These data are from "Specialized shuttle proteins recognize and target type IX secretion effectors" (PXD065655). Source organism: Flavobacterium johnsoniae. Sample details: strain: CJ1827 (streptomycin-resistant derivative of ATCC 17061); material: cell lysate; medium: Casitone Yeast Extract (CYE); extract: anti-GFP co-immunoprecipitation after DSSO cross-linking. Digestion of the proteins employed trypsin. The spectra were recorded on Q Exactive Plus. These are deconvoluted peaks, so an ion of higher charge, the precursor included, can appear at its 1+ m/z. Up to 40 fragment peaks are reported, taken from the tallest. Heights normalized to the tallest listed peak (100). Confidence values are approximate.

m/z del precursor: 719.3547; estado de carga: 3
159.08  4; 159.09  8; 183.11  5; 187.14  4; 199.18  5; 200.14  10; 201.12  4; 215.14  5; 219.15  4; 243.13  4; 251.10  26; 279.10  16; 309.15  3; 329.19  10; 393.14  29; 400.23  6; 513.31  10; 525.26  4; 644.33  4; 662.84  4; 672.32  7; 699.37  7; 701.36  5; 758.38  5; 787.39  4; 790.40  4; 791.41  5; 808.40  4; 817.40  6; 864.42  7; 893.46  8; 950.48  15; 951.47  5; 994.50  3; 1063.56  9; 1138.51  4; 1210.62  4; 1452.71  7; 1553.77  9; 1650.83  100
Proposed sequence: DYNIPTQNFLGH[Carbamidomethyl]ADIAPGR - 85%
Formula: C95H142N28O30; Calculated mass: 2155.0447 Da; Error: -1.1 ppm; Intensity explained: 71%; Bonds covered: 14 of 18
Labelled peaks: a2 251.10 | b2 279.10 | y3 329.19 | b3 393.14 | y4 400.23 | y5 513.31 | y12++ 662.84 | y7 699.37 | int(PTQNFL) 701.36 | y15-NH3++ 817.40 | y8 893.46 | y9 950.48 | y10 1063.56 | y11 1210.62 | y13 1452.71 | y14 1553.77 | y15 1650.83